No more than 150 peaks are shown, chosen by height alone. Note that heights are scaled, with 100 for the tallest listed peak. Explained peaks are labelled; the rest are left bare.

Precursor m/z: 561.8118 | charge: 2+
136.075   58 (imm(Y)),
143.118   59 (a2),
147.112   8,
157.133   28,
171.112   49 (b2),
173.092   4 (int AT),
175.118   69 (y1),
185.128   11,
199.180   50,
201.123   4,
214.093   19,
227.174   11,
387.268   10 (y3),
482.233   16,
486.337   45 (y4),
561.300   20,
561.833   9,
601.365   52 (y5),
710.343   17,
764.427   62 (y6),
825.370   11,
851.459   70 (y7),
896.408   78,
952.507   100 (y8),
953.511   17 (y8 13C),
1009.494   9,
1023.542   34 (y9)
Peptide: VATSYDVLVR - almost certain
Bonds covered: 8 of 9
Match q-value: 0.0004
Stretches of unproven order: L8-V9

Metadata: The sample: organism: Homo sapiens (ancient); material: dental calculus; extract: demineralized, SP3 protein extraction. Peptides were generated by digestion with trypsin. The mass spectrometer was Q Exactive.